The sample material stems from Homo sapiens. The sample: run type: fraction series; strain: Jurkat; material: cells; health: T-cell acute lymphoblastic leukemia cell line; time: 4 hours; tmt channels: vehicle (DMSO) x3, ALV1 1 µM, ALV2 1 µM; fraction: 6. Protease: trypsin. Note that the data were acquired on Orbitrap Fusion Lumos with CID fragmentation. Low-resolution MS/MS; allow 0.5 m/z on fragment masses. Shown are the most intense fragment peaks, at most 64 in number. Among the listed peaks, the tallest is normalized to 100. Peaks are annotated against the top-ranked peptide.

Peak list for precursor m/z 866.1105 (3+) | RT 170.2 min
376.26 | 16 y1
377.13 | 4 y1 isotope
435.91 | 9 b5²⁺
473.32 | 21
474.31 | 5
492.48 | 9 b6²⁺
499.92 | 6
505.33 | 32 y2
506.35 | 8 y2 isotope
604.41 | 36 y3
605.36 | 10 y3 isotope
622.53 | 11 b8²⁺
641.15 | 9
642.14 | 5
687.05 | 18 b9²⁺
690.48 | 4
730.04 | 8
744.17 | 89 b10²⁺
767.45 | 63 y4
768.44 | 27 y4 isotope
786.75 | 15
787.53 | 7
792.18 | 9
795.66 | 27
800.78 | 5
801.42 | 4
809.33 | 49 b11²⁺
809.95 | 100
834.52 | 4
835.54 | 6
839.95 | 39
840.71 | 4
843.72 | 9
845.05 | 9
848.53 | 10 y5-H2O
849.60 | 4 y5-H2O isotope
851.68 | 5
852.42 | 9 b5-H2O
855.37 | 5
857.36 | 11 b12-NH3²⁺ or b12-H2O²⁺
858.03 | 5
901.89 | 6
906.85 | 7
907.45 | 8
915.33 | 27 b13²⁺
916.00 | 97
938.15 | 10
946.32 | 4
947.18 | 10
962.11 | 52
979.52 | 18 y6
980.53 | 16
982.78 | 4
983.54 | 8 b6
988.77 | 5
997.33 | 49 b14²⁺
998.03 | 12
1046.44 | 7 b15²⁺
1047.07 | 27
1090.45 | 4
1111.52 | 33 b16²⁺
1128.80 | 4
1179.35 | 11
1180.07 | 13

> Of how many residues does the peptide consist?
Peptide length = 17 residues.

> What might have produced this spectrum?
1) [TMT6plex]-ELC[Carbamidomethyl]THLMEENMIVYVEK[TMT6plex] (confidence 99%)

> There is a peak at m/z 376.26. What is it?
The peak at m/z 376.26 is assigned to y1, which represents the last residue (K), charge 1+.